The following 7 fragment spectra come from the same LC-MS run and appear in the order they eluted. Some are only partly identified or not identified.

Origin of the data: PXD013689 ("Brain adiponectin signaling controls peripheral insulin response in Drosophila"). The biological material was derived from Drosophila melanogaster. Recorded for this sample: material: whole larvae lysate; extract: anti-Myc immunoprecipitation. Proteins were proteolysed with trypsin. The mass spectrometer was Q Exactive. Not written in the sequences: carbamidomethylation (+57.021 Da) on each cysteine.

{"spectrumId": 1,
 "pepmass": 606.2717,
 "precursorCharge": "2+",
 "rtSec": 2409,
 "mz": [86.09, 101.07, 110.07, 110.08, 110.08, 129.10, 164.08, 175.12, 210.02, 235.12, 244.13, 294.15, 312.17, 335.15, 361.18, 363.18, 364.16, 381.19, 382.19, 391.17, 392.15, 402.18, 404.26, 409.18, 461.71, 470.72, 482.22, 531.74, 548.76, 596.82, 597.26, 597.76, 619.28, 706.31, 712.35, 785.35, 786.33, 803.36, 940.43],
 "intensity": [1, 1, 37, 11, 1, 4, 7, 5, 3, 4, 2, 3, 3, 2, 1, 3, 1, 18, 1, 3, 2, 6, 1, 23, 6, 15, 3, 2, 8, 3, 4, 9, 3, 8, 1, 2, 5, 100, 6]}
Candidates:
1. N(deam)GVHPSHFCR - almost certain, 99%
Precursor mass error: -1.1 ppm
Fragment ions: H immonium (110.07), y1+ (175.12), internal HP (235.12), a3+ (244.13), y2+ (335.15), a4+ (381.19), b4-H2O+ (391.17), b4-NH3+ (392.15), y6++ (402.18), b4+ (409.18), y7-H2O++ (461.71), y7++ (470.72), y3+ (482.22), y9++ (548.76), precursor-H2O++ (597.26), precursor-NH3++ (597.76), y4+ (619.28), y5+ (706.31), y6-H2O+ (785.35), y6-NH3+ (786.33), y6+ (803.36), y7+ (940.43)

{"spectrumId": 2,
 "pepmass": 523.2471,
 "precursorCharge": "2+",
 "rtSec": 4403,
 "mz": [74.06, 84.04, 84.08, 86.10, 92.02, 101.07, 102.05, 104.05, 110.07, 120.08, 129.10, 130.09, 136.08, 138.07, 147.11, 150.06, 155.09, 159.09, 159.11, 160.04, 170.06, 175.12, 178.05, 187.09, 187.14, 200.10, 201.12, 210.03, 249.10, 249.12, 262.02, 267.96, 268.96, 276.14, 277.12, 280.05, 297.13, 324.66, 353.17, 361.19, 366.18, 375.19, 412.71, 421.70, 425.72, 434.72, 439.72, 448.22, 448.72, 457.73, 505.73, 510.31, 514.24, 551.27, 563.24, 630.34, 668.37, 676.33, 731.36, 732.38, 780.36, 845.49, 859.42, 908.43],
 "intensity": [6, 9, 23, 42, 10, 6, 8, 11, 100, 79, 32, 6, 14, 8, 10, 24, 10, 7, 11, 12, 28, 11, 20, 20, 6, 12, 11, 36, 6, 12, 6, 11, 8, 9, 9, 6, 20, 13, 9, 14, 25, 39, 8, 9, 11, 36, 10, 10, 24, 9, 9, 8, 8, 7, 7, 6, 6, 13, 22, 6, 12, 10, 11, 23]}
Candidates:
1. HQREPTFM - almost certain, 99%
Precursor mass error: -1.4 ppm
Fragment ions: T immonium (74.06), E-H2O immonium (84.04), Q immonium (101.07), E immonium (102.05), M immonium (104.05), H immonium (110.07), F immonium (120.08), y1+ (150.06), b2-NH3+ (249.10), internal TF (249.12), b4++ (276.14), y2+ (297.13), b5++ (324.66), b6-H2O++ (366.18), b6++ (375.19), b7-H2O++ (439.72), b7++ (448.72), precursor-H2O++ (514.24), b4+ (551.27), b6-H2O+ (731.36), y6+ (780.36), y7+ (908.43)

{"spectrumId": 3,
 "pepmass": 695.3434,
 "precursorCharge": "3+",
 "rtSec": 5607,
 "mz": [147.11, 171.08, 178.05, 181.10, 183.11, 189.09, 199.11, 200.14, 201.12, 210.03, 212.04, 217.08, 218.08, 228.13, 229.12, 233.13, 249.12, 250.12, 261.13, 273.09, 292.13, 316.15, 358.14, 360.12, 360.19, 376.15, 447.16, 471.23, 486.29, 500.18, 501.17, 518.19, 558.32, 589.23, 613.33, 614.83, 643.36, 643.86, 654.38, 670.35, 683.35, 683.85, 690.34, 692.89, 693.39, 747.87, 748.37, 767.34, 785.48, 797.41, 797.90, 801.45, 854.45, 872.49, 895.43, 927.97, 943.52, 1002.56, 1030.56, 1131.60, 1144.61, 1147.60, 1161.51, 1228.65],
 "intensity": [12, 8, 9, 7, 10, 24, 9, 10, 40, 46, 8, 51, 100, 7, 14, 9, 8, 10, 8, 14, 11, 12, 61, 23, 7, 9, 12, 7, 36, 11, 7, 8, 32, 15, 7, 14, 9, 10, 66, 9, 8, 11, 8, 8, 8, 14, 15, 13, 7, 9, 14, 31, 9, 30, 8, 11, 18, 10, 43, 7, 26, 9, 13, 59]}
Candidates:
1. SEVFTYQ(deam)PEADNTLNVKK - more likely than not, 65%
2. SEVFTYQPEADNTLNVKK isolated at M+1 - less likely, 5%
The extra dalton could be deamidation or an isotope peak.
Fragment ions (best match): y1+ (147.11), a2+ (189.09), b2+ (217.08), b3+ (316.15), y11++ (614.83), y12-H2O++ (670.35), y9+ (1002.56), y10+ (1131.60), y11+ (1228.65)

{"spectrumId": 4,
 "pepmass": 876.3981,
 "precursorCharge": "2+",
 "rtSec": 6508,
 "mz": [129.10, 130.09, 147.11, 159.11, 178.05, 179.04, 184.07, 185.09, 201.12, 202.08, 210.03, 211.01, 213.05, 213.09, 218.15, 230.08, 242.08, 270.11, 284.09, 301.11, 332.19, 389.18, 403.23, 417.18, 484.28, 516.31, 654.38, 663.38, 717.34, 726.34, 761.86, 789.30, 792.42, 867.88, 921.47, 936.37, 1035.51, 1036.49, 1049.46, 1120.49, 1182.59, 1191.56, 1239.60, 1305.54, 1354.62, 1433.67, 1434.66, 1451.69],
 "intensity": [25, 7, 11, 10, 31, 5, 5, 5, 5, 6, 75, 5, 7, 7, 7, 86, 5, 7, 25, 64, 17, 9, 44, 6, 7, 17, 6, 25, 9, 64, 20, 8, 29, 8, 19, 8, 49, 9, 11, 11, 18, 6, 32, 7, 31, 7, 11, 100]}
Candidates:
1. NDAPN(deam)GFNEEFIANAK - almost certain, 99%
Precursor mass error: +1.0 ppm
Fragment ions: y1-H2O+ (129.10), y1-NH3+ (130.09), y1+ (147.11), internal PN(deam)-CO (185.09), y2-NH3+ (201.12), a2+ (202.08), b2-NH3+ (213.05), internal PN(deam) (213.09), y2+ (218.15), b2+ (230.08), internal PN(deam)G (270.11), b3-NH3+ (284.09), b3+ (301.11), y3+ (332.19), y4+ (403.23), internal PN(deam)GF (417.18), y5+ (516.31), y6+ (663.38), y13-H2O++ (717.34), y13++ (726.34), y14++ (761.86), y7+ (792.42), precursor-NH3++ (867.88), y8+ (921.47), y9+ (1035.51), y10+ (1182.59), y11+ (1239.60), y12+ (1354.62), y13-H2O+ (1433.67), y13-NH3+ (1434.66), y13+ (1451.69)

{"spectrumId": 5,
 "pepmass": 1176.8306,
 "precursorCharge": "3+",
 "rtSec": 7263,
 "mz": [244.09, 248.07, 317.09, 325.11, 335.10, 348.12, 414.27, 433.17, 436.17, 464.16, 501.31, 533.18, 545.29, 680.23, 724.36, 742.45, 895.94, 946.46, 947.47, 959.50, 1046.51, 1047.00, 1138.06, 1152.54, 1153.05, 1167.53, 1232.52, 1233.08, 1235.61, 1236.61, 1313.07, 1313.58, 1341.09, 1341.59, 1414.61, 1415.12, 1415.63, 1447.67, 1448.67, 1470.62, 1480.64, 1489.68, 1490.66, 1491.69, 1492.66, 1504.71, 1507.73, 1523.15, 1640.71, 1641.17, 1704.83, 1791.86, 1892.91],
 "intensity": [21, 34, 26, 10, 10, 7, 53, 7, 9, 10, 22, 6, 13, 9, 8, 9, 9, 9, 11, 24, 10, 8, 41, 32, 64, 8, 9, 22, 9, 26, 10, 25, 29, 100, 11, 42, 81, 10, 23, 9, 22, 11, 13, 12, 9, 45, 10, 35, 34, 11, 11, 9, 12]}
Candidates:
1. SCSFSEFGCCPDAETSAKGPDFEGCGLASPVAK isolated at M+3 - highly likely, 90%
Fragment ions: b2+ (248.07), b3-H2O+ (317.09), b3+ (335.10), y4+ (414.27), b4-H2O+ (464.16), y5+ (501.31), b6-H2O+ (680.23), y8+ (742.45), y18++ (895.94), y19++ (946.46), y10+ (959.50), y21++ (1046.51), y23++ (1152.54), y23++ 13C (1153.05), y12+ (1235.61), y12+ 13C (1236.61), y26++ (1341.09), y26++ 13C (1341.59), y27++ (1414.61), y27++ 13C (1415.12), y27++ 13C2 (1415.63), y28-NH3++ (1470.62), y15+ (1504.71)

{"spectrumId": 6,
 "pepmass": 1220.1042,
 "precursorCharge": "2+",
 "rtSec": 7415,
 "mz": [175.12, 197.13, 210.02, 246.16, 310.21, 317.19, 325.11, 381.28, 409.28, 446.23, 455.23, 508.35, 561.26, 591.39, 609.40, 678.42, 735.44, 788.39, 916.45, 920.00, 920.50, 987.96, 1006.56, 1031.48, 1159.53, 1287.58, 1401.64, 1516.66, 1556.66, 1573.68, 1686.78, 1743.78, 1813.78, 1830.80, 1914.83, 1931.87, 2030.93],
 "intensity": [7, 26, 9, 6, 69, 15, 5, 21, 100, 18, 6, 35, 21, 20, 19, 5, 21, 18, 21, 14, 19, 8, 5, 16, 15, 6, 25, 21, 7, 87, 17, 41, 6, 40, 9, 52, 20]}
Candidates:
1. (+26)-LGLVVTSGLGDNQQDQNLDEAAR - highly likely, 90%
Precursor mass error: -4.1 ppm
Fragment ions: y1+ (175.12), b2+ (197.13), y2+ (246.16), b3+ (310.21), y3+ (317.19), a4+ (381.28), b4+ (409.28), y4+ (446.23), b5+ (508.35), y5+ (561.26), b6-H2O+ (591.39), b6+ (609.40), b7-H2O+ (678.42), b8-H2O+ (735.44), y7+ (788.39), y8+ (916.45), y9+ (1031.48), y10+ (1159.53), y11+ (1287.58), y12+ (1401.64), y13+ (1516.66), y14-NH3+ (1556.66), y14+ (1573.68), y15+ (1686.78), y16+ (1743.78), y17-NH3+ (1813.78), y17+ (1830.80), y18-NH3+ (1914.83), y18+ (1931.87), y19+ (2030.93)

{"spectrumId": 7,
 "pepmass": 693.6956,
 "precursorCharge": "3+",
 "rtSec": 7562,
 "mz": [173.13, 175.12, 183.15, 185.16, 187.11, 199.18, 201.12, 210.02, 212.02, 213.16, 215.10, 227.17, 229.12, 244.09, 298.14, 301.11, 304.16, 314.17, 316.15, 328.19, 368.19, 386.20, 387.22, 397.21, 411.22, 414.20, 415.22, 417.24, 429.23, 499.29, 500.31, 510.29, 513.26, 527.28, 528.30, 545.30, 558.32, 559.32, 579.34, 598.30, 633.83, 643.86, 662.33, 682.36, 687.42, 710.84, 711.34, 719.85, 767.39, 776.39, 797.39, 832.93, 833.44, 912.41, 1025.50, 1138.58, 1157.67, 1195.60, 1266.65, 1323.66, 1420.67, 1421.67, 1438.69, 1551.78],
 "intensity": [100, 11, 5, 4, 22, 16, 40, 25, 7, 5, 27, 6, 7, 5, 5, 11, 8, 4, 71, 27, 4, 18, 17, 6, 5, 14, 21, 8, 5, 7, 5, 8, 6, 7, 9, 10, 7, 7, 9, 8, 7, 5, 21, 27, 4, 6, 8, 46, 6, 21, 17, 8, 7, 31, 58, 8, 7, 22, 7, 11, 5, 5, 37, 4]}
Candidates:
1. TVDVLIN(deam)GAGILDDHQIER - almost certain, 99%
Precursor mass error: +0.3 ppm
Fragment ions: a2+ (173.13), y1+ (175.12), internal VL-CO (185.16), internal VD-CO (187.11), internal LI-CO (199.18), b2+ (201.12), internal VL (213.16), internal VD (215.10), internal LI (227.17), internal IN(deam) (229.12), internal N(deam)GA (244.09), b3-H2O+ (298.14), internal N(deam)GAG (301.11), y2+ (304.16), internal VDV (314.17), b3+ (316.15), internal DVL (328.19), a4+ (387.22), b4-H2O+ (397.21), b4+ (415.22), y3+ (417.24), a5+ (500.31), b5-H2O+ (510.29), b5+ (528.30), y4+ (545.30), y10++ (598.30), y11++ (633.83), y12++ (662.33), y5+ (682.36), y13-H2O++ (710.84), y13-NH3++ (711.34), y13++ (719.85), y14-H2O++ (767.39), y14++ (776.39), y6+ (797.39), y15++ (832.93), y7+ (912.41), y8+ (1025.50), y9+ (1138.58), y10+ (1195.60), y11+ (1266.65), y12+ (1323.66), y13-H2O+ (1420.67), y13-NH3+ (1421.67), y13+ (1438.69), y14+ (1551.78)